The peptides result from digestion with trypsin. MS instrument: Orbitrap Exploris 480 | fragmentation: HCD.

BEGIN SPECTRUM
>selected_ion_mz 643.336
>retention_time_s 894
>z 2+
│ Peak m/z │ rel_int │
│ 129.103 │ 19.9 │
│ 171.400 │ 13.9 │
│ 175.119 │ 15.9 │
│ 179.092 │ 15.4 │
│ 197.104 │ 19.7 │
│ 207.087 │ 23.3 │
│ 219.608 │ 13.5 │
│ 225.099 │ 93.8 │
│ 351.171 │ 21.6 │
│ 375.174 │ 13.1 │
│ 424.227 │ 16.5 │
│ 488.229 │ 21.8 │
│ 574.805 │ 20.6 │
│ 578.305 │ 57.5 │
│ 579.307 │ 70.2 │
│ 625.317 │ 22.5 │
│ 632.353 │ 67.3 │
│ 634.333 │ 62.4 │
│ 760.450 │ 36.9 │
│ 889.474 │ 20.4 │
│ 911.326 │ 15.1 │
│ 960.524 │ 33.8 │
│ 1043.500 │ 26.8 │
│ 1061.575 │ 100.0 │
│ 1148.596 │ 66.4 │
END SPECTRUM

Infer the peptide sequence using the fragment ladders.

With a charge of 2+, the precursor at m/z 643.336 amounts to 1284.657 Da as a neutral molecule.

Start at 19.018 (water plus a proton) and follow the y series from the C-terminus:
y1 175.119: +156.101 = R
y(n) 632.353: +457.234 = a gap, left open
y(n) 760.450: +128.097 = K
y(n) 889.474: +129.024 = E
y(n) 960.524: +71.050 = A
y(n) 1061.575: +101.051 = T
y(n) 1148.596: +87.021 = S
Taking the last y ion from MH+ leaves 137.07 = H

Sequence with mass gaps: HSTAEK(457.234 Da)R.

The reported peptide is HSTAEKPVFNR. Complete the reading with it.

PVFN weighs 457.233, for the gap of 457.234.
Whole peptide: calculated 1284.657 Da, measured 1284.657.

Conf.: 99%
Peaks accounted for:
175.119	y1
197.104	a2
207.087	b2-H2O
225.099	b2
574.805	y10²⁺
632.353	y5
634.333	prec-H2O²⁺
760.450	y6
889.474	y7
960.524	y8
1061.575	y9
1148.596	y10